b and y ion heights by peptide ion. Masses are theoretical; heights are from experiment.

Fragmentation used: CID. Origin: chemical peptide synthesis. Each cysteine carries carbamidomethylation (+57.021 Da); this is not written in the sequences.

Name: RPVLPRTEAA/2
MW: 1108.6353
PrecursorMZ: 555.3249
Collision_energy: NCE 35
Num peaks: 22
161.092 1 y2
254.161 5 b2
274.145 1 y5++
282.187 4 b5++
290.135 1 y3
353.230 24 b3
360.237 19 b6++
379.214 4 y7++
391.182 2 y4
410.761 7 b7++
466.314 49 b4
475.283 78 b8++
477.274 20 y9++
510.801 44 b9++
547.283 28 y5
563.366 4 b5
644.336 16 y6
719.468 1 b6
757.420 13 y7
820.515 1 b7
856.489 15 y8
953.541 100 y9

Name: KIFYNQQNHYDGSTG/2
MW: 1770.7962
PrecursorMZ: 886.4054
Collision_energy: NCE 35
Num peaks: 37
264.119 1 y3
321.140 1 y4
389.255 3 b3
425.670 1 y8++
436.167 2 y5
461.743 1 b7++
518.764 1 b8++
552.318 5 b4
553.729 3 y10++
587.294 8 b9++
599.231 7 y6
610.750 1 y11++
666.361 4 b5
668.825 13 b10++
692.282 1 y12++
726.339 100 b11++
736.290 14 y7
754.849 20 b12++
765.816 6 y13++
794.420 7 b6
798.365 38 b13++
822.358 13 y14++
848.889 38 b14++
850.333 18 y8
922.478 9 b7
978.391 5 y9
1036.521 12 b8
1106.450 5 y10
1173.580 27 b9
1220.493 19 y11
1336.643 14 b10
1383.556 15 y12
1451.670 3 b11
1508.692 1 b12
1530.624 22 y13
1595.724 1 b13
1643.708 4 y14

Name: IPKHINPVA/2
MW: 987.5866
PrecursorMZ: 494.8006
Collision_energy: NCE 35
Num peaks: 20
189.123 1 y2
211.144 1 b2
286.176 8 y3
295.195 1 b5++
339.239 2 b3
352.216 1 b6++
389.732 1 y7++
400.219 8 y4
400.742 8 b7++
438.259 21 y8++
450.277 100 b8++
476.298 2 b4
513.303 1 y5
589.382 5 b5
650.362 3 y6
703.425 13 b6
778.457 3 y7
800.478 1 b7
875.510 3 y8
899.546 1 b8

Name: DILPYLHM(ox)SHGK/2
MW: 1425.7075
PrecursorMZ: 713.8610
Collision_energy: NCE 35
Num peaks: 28
204.134 1 y2
229.118 10 b2
341.193 3 y3
342.202 6 b3
356.663 1 y6++
413.205 2 y7++
426.734 1 b7++
428.225 6 y4
439.255 2 b4
494.737 2 y8++
500.252 1 b8++
543.263 100 y9++
543.768 79 b9++
575.261 9 y5
599.805 30 y10++
602.318 4 b5
612.298 3 b10++
640.808 5 b11++
656.348 18 y11++
825.404 7 y7
852.461 6 b7
988.467 4 y8
999.497 3 b8
1085.520 49 y9
1086.529 47 b9
1198.604 2 y10
1223.588 2 b10
1280.609 1 b11

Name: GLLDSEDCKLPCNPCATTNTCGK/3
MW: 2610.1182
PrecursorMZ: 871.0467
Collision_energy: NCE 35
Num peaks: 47
284.197 1 b3
364.165 1 y3
399.224 2 b4
426.698 1 y8++
465.213 1 y4
486.256 2 b5
506.713 1 y9++
509.729 1 b9++
555.239 32 y10++
566.271 2 b10++
579.255 4 y5
612.261 8 y11++
615.298 4 b6
680.303 7 y6
694.813 4 b12++
730.325 4 b7
740.802 100 y13++
751.834 13 b13++
781.351 13 y7
797.345 12 y14++
852.388 13 y8
861.392 8 y15++
880.376 1 b15++
890.356 2 b8
915.895 5 b16++
941.407 12 y16++
966.418 3 b17++
998.921 15 y17++
1012.419 5 y9
1016.942 3 b18++
1018.451 7 b9
1063.442 9 y18++
1073.964 1 b19++
1106.958 15 y19++
1109.471 29 y10
1124.488 1 b20++
1131.535 49 b10
1164.472 20 y20++
1221.014 2 y21++
1223.514 4 y11
1228.588 1 b11
1277.556 1 y22++
1383.545 2 y12
1388.618 2 b12
1480.598 3 y13
1502.661 9 b13
1593.682 1 y14

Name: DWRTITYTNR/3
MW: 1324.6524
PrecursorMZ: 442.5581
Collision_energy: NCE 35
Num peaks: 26
175.119 3 y1
195.608 3 y3++
229.611 1 b3++
277.140 29 y4++
280.135 3 b4++
289.162 12 y2
302.114 12 b2
327.664 81 y5++
336.677 55 b5++
384.206 1 y6++
387.201 50 b6++
390.210 67 y3
458.215 4 b3
468.732 21 b7++
512.780 44 y8++
519.256 7 b8++
553.273 91 y4
559.262 14 b4
576.278 4 b9++
605.820 3 y9++
654.321 100 y5
672.346 52 b5
767.405 1 y6
773.394 17 b6
868.452 1 y7
936.457 2 b7

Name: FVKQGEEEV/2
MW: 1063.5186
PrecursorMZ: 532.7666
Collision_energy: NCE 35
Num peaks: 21
247.129 27 y2
247.144 27 b2
252.152 1 b4++
280.663 1 b5++
345.184 1 b6++
375.239 4 b3
376.171 4 y3
409.698 3 y7++
409.706 3 b7++
459.232 1 y8++
474.227 66 b8++
503.298 6 b4
505.214 3 y4
560.319 2 b5
562.235 2 y5
689.362 11 b6
690.294 20 y6
818.389 100 y7
818.404 100 b7
917.457 3 y8
947.447 13 b8

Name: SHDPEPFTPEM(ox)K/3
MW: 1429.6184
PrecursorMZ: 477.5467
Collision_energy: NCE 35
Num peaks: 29
147.113 1 y1
170.566 1 b3++
212.099 1 y3++
219.093 1 b4++
225.098 7 b2
260.625 21 y4++
283.614 10 b5++
294.148 4 y2
311.149 25 y5++
332.140 12 b6++
340.125 9 b3
405.674 57 b7++
423.191 3 y3
433.210 100 y7++
437.178 4 b4
456.198 93 b8++
497.731 1 y8++
504.725 1 b9++
520.244 64 y4
546.258 1 y9++
566.221 81 b5
569.246 2 b10++
621.291 41 y5
642.764 5 b11++
663.273 3 b6
768.360 6 y6
810.342 11 b7
865.412 4 y7
911.389 7 b8

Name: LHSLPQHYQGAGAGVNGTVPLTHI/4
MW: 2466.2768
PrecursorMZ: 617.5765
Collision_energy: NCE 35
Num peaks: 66
185.608 1 y3++
226.137 1 b4++
242.150 1 y4++
251.150 5 b2
269.161 1 y2
290.676 11 y5++
326.171 1 b8+++
338.182 1 b3
340.211 2 y6++
370.208 1 y3
387.865 1 b10+++
390.734 1 y7++
411.544 1 b11+++
419.245 1 y8++
430.551 1 b12+++
451.266 1 b4
454.230 1 b13+++
473.237 2 b14+++
476.267 4 y9++
483.293 1 y4
488.754 1 b8++
525.801 1 y10++
544.274 4 b16+++
548.319 1 b5
552.783 2 b9++
554.311 1 y11++
563.281 13 b17+++
580.345 100 y5
581.294 32 b10++
589.830 1 y12++
596.964 9 b18+++
597.976 13 y18+++
618.341 1 y13++
629.987 18 b19+++
640.662 1 y19+++
645.323 2 b12++
653.859 1 y14++
662.338 1 b20+++
673.013 1 y20+++
676.378 1 b6
679.414 8 y6
680.841 7 b13++
682.370 1 y15++
700.032 2 b21+++
709.352 33 b14++
710.708 5 y21+++
746.399 1 y16++
758.886 34 b15++
780.461 4 y7
813.437 1 b7
827.931 1 y17++
837.483 3 y8
844.419 4 b17++
894.942 9 b18++
896.460 2 y18++
944.477 10 b19++
951.526 1 y9
976.500 1 b8
1009.016 1 y20++
1049.545 1 b21++
1104.558 1 b9
1161.580 1 b10
1168.598 1 b23++
1232.617 1 b11
1289.639 1 b12
1306.711 1 y14

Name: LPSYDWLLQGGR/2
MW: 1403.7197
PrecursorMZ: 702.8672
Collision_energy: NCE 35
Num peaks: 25
211.144 2 b2
232.140 1 y2
289.162 11 y3
298.176 2 b3
322.198 1 y6++
415.238 3 y7++
417.220 20 y4
461.239 3 b4
472.751 1 y8++
530.305 31 y5
576.266 17 b5
597.799 1 y10++
643.389 21 y6
646.325 100 y11++
762.346 7 b6
829.468 35 y7
875.430 10 b7
944.495 29 y8
988.514 7 b8
1107.558 13 y9
1116.572 7 b9
1173.594 1 b10
1194.590 27 y10
1230.615 1 b11
1291.643 3 y11

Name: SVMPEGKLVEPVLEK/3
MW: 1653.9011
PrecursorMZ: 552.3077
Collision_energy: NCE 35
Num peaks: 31
187.108 8 b2
244.658 1 y4++
276.155 1 y2
293.184 1 y5++
318.148 9 b3
357.705 1 y6++
389.239 1 y3
415.201 1 b4
463.781 1 y8++
471.260 5 b9++
488.308 1 y4
535.781 3 b10++
544.244 1 b5
556.340 1 y10++
585.361 5 y5
601.265 1 b6
620.861 1 y11++
633.842 1 b12++
669.387 100 y12++
690.384 1 b13++
714.403 6 y6
729.360 1 b7
734.908 89 y13++
754.905 1 b14++
784.442 1 y14++
813.472 1 y7
842.444 1 b8
926.556 1 y8
941.512 1 b9
1070.555 1 b10
1111.672 1 y10

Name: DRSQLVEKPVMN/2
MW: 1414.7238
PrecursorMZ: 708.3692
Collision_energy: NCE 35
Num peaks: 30
264.101 8 y2
272.135 2 b2
350.193 1 b6++
359.167 1 b3
359.184 1 y6++
363.170 1 y3
408.718 1 y7++
460.222 28 y4
465.260 1 y8++
478.762 2 b8++
487.226 6 b4
527.288 6 b9++
529.289 1 y9++
576.822 11 b10++
588.317 13 y5
600.310 19 b5
642.342 26 b11++
650.856 32 y11++
699.378 100 b6
717.360 3 y6
816.428 4 y7
828.421 52 b7
929.512 2 y8
956.516 81 b8
1053.569 1 b9
1057.571 1 y9
1144.603 2 y10
1152.637 6 b10
1283.678 1 b11
1300.704 1 y11

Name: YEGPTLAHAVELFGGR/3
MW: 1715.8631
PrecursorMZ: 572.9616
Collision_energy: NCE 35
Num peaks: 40
175.119 1 y1
218.619 1 y4++
232.140 1 y2
275.161 1 y5++
289.162 2 y3
293.113 9 b2
339.682 1 y6++
350.135 1 b3
389.216 1 y7++
424.735 1 y8++
435.211 1 b8++
436.230 3 y4
447.187 1 b4
470.730 1 b9++
493.264 1 y9++
520.264 2 b10++
528.783 3 y10++
548.235 1 b5
549.314 2 y5
585.325 2 y11++
635.849 1 y12++
641.327 2 b12++
661.319 1 b6
678.357 3 y6
684.375 8 y13++
712.886 100 y14++
714.862 3 b13++
732.356 1 b7
743.372 1 b14++
777.407 8 y15++
777.425 8 y7
848.462 1 y8
869.415 1 b8
940.452 1 b9
985.521 1 y9
1039.521 1 b10
1056.558 1 y10
1168.563 1 b11
1169.643 1 y11
1281.647 1 b12

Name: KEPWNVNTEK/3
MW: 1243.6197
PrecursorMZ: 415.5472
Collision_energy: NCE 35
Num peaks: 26
147.113 4 y1
178.102 1 b3++
189.105 2 y3++
246.127 5 y4++
258.145 4 b2
271.142 20 b4++
276.155 4 y2
295.661 15 y5++
328.164 44 b5++
352.682 17 y6++
355.198 5 b3
377.203 81 y3
377.698 81 b6++
434.719 4 b7++
445.722 2 y7++
485.243 7 b8++
491.246 100 y4
494.248 8 y8++
541.277 15 b4
549.764 7 b9++
558.770 2 y9++
590.314 32 y5
655.320 34 b5
704.357 7 y6
754.388 2 b6
868.431 1 b7